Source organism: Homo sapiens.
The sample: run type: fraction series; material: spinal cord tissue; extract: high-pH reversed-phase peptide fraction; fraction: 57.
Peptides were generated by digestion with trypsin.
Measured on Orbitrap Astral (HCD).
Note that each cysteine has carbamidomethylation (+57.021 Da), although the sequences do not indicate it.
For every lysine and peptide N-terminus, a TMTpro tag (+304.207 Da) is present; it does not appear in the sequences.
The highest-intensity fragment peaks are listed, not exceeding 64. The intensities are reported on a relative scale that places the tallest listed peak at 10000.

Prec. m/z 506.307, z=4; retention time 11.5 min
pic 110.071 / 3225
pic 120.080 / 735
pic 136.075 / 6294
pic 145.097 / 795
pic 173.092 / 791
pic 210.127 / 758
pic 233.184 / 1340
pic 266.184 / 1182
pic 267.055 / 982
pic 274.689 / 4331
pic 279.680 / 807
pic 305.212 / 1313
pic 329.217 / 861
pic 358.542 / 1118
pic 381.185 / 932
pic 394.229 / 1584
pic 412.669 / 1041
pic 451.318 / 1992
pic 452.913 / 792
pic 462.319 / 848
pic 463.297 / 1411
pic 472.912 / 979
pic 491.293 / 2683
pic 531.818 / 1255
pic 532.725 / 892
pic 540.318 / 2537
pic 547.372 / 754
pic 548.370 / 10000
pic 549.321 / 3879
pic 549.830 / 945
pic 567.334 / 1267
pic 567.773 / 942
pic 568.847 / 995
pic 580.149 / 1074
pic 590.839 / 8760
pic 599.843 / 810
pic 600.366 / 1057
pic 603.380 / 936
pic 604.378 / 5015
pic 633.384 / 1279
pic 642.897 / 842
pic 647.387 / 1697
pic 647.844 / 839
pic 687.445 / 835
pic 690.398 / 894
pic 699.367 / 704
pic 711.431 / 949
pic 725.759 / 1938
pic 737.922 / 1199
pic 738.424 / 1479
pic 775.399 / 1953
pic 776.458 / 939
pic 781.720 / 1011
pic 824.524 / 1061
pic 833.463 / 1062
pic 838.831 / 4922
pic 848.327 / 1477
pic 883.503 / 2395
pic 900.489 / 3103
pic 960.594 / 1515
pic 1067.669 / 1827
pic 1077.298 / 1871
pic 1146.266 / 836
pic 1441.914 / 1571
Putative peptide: WILTAAHTIYPK (possible); else WILTAAHTLYPK (possible)
Measured neutral mass: 2021.199 Da
Peak annotations (top candidate): 548.370 (y2) | 590.839 (b8-18^2) | 136.075 (imm(Y)) | 604.378 (b2) | 274.689 (y2^2) | 549.321 (b7^2) | 110.071 (imm(H)) | 491.293 (b1) | 540.318 (b7-18^2) | 451.318 (y1) | 647.387 (b9-18^2) | 960.594 (b6) | 738.424 (b10^2+i) | 463.297 (a1) | 305.212 (tag ion) | 567.334 (y7^2) | 531.818 (y6^2) | 737.922 (b10^2) | 824.524 (y4) | 711.431 (y3) | 381.185 (int(TAAH)) | 599.843 (b8^2) | 145.097 (int(TA-28)) | 173.092 (int(TA))